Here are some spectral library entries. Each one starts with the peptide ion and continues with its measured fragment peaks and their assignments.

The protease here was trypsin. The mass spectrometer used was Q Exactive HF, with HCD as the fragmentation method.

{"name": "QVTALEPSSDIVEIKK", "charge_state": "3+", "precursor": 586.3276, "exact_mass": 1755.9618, "m_z": [101.071, 102.055, 129.103, 130.086, 145.097, 147.113, 157.097, 157.134, 173.092, 175.106, 182.129, 183.113, 185.091, 185.129, 200.139, 201.123, 203.103, 208.711, 208.736, 215.140, 228.134, 229.117, 243.134, 275.208, 284.160, 286.176, 294.145, 302.084, 312.154, 329.182, 337.188, 361.197, 365.184, 382.207, 383.193, 387.151, 388.290, 415.218, 495.292, 496.284, 498.178, 513.302, 517.334, 558.319, 559.314, 563.255, 598.267, 613.833, 616.402, 617.395, 624.334, 642.344, 729.482, 768.368, 805.426, 844.506, 845.526, 869.416, 931.546, 968.487, 969.495, 1018.572, 1115.629, 1244.653], "relInt": [6, 15, 37, 24, 9, 8, 10, 17, 19, 6, 6, 36, 41, 9, 42, 9, 10, 27, 25, 8, 22, 6, 26, 9, 24, 19, 19, 28, 32, 7, 6, 24, 32, 28, 26, 10, 16, 7, 25, 5, 6, 8, 25, 100, 5, 7, 7, 35, 31, 7, 46, 8, 17, 24, 7, 10, 6, 21, 26, 9, 10, 28, 71, 5], "label": ["a1", "immonium E", "y1-H2O", "y1-NH3", "internal TA-CO", "y1", "internal PS-CO", "internal AL-CO", "internal TA", "", "", "internal VT-H2O", "internal PS", "internal AL", "a2", "internal VT", "", "", "", "internal LE-CO", "b2", "internal DI", "internal LE", "y2", "", "internal TAL", "", "", "b3-NH3", "b3", "", "", "", "b4-H2O", "b4-NH3", "internal PSSD", "y3", "internal TALE", "b5-H2O", "", "", "b5", "y4", "y10++", "", "", "", "y11-H2O++", "y5", "", "b6-H2O", "b6", "y6", "", "", "y7", "", "", "y8", "", "", "y9", "y10", ""]}
ID confidence: 99%

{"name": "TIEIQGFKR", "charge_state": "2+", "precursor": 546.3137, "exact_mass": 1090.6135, "m_z": [110.071, 120.081, 129.102, 130.086, 136.076, 143.118, 147.113, 171.112, 173.129, 175.071, 175.118, 185.055, 187.144, 199.180, 201.123, 202.082, 203.066, 204.082, 204.134, 209.257, 209.282, 211.143, 215.139, 218.150, 227.176, 232.075, 246.129, 261.123, 270.144, 288.156, 298.139, 302.089, 305.183, 316.149, 344.182, 355.161, 361.197, 372.184, 420.244, 430.242, 439.246, 449.231, 458.271, 461.270, 507.302, 519.311, 528.282, 548.302, 554.785, 606.344, 635.362, 645.329, 660.373, 662.346, 719.427, 748.453, 775.433, 859.479, 860.469, 863.407, 864.412, 877.489, 888.513, 920.509], "relInt": [3, 5, 13, 4, 24, 34, 15, 11, 3, 8, 14, 4, 100, 12, 3, 11, 8, 3, 8, 13, 7, 3, 38, 9, 4, 3, 3, 3, 5, 3, 25, 9, 15, 15, 25, 3, 10, 3, 10, 9, 15, 4, 4, 3, 22, 8, 3, 13, 3, 26, 30, 3, 4, 39, 9, 20, 35, 4, 15, 4, 5, 65, 3, 11], "label": ["", "immonium F", "", "", "", "", "", "", "", "", "y1", "", "a2", "", "", "", "", "", "", "", "", "", "b2", "", "", "", "", "", "", "", "", "", "", "", "b3", "", "", "", "", "y7-H2O++", "y7++", "", "", "", "y4", "", "", "", "", "", "y5", "", "", "", "", "y6", "", "y7-H2O", "y7-NH3", "", "", "y7", "", ""]}
ID confidence: 99%